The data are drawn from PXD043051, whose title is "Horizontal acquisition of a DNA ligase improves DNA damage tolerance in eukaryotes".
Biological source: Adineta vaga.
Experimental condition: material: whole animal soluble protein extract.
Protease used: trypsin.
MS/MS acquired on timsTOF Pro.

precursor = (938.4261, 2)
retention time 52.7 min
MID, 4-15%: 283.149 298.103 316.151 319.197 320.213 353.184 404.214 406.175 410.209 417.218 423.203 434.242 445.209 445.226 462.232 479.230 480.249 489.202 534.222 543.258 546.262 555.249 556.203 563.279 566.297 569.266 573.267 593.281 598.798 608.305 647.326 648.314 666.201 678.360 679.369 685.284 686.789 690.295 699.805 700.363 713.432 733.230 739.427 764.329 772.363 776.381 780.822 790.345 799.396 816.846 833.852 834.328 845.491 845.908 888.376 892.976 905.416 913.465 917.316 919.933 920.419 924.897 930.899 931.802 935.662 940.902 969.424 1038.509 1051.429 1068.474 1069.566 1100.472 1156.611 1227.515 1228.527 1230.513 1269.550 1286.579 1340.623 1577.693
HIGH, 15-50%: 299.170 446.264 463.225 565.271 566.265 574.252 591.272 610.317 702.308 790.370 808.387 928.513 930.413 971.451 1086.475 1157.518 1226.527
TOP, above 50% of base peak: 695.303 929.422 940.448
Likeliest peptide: QGLYEQADYIESC[Carbamidomethyl]ATK
Posterior probability: 99%
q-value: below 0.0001; Neutral mass: 1874.838 Da; Residues the ladder does not order: Q1-L3, A14-K16
Fragment annotation: precursor-H2O^2 (929.422) | y6 (695.303) | y8 (971.451) | b5 (591.272) | y10 (1157.518) | b5-NH3 (574.252) | y5 (566.265) | b6-NH3 (702.308) | b7 (790.370) | b3 (299.170) | y9 (1086.475) | y7 (808.387) | b4-NH3 (445.209) | y3 (319.197) | b8-NH3 (888.376) | b8 (905.416) | b9 (1068.474) | b4 (462.232) | a5 (563.279) | a4 (434.242) | y4 (479.230) | b5-H2O (573.267) | b7-H2O (772.363) | y13 (1577.693) | y13-NH3^2 (780.822) | b9-NH3 (1051.429)
Likely interfering peptide: YNQQIQEC[Carbamidomethyl]MIFENR/2 at m/z 936.92, with b3 (406.175) | y4 (565.271) | y5 (678.360) | y7 (969.424) | y9 (1226.527)